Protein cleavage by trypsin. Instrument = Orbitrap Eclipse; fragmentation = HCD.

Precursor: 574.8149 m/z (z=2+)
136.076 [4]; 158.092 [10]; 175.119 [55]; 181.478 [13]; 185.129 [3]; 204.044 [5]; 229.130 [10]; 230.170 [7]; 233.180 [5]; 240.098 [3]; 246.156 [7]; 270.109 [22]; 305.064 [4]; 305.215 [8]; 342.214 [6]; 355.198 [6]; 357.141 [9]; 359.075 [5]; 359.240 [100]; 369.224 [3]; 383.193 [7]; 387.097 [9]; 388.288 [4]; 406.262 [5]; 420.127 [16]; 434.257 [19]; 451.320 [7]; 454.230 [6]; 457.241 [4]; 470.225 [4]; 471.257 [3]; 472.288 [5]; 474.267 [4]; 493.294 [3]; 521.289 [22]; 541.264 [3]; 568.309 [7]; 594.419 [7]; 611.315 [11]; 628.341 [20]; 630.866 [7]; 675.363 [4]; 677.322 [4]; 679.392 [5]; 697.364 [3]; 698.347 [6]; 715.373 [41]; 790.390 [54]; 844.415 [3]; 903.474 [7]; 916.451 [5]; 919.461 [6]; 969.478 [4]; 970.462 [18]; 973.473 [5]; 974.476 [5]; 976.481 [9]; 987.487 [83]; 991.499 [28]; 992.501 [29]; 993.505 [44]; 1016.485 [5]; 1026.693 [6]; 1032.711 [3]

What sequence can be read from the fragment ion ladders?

From precursor m/z 574.8149 and charge 2+, the neutral mass comes to 1147.615 Da.

From a start of water plus a proton (19.018), the y ions read from the C-terminal end:
y1 175.119: +156.101 = R
y2 246.156: +71.037 = A
y3 359.240: +113.084 = L/I
y4 474.267: +115.027 = D
y6 628.341: +154.074 = a mass that would fit G + P
y7 715.373: +87.032 = S
What is left from the last y ion to MH+: 433.25 = E with the terminal +304.21

b series, reading in from the N-terminus, initial value a proton (1.007):
b1 434.257: +433.250 = E with the terminal +304.21
b2 521.289: +87.032 = S
b4 675.363: +154.074 = a mass that would fit G + P
b5 790.390: +115.027 = D
b6 903.474: +113.084 = L/I
Gap between the last b ion and the whole peptide (MH+, less water): 227.14 = a mass that would fit A + R, or L/I + N, or Q + V

Putting the steps together: (+304.21)-ES[154.074 Da]DLAR. This is not a full sequence. L stands for leucine or isoleucine, which have the same mass.

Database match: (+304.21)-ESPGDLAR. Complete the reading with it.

The gap of 154.074 is PG, calculated 154.074.
The peptide's calculated mass is 1147.616 Da.

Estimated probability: 0.99
Explained peaks: 158.09 is y1-NH3; 175.12 is y1; 185.13 is internal LA; 229.13 is y2-NH3; 246.16 is y2; 270.11 is internal PGD; 305.22 is cleaved tag; 342.21 is y3-NH3; 357.14 is internal SPGD; 359.24 is y3; 383.19 is internal PGDL; 406.26 is a1; 434.26 is b1; 454.23 is internal PGDLA; 457.24 is y4-NH3; 474.27 is y4; 493.29 is a2; 521.29 is b2; 611.32 is y6-NH3; 628.34 is y6; 675.36 is b4; 697.36 is y7-H2O; 698.35 is y7-NH3; 715.37 is y7; 790.39 is b5; 903.47 is b6